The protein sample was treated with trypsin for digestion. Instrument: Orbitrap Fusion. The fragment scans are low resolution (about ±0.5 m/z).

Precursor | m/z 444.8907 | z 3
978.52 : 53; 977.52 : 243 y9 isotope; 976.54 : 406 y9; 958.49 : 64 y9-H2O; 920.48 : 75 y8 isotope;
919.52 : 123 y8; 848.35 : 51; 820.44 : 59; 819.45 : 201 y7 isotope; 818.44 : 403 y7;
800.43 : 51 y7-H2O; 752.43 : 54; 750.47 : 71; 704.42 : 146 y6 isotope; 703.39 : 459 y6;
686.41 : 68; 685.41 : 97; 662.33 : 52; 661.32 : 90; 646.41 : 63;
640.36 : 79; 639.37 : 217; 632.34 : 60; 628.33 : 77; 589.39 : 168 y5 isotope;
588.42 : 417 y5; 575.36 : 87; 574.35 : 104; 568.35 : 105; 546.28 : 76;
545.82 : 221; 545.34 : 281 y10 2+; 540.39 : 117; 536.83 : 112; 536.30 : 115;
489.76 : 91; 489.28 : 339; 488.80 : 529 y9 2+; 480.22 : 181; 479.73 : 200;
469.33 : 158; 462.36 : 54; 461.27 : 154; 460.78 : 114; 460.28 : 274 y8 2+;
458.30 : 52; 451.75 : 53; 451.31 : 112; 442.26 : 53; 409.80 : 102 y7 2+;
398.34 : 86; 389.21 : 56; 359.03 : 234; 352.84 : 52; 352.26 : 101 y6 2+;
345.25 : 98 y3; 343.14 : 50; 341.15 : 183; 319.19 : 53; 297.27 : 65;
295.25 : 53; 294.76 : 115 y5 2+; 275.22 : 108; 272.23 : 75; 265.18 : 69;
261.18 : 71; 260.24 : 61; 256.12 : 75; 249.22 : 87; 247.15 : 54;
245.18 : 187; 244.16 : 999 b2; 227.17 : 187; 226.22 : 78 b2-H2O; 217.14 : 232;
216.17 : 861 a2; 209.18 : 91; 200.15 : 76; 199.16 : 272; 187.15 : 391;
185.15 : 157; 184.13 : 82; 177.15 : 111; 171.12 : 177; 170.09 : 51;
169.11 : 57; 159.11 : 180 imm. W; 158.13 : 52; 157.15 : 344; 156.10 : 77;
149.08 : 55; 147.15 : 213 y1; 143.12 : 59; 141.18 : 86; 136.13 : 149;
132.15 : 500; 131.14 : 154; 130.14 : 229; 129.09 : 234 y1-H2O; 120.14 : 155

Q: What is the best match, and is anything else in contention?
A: GWIGTDDSRPTK
Probability: 0.99

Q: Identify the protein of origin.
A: Transcriptional regulator, TrmB (Nmar_0114, A9A153), residues 60 to 71.

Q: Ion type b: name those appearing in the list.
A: b2.

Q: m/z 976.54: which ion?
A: Peak m/z 976.54 -> y9: the last 9 residues (GTDDSRPTK), charge 1+.

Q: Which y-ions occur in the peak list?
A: y1, y3, y5, y6, y7, y8, y9 and y10.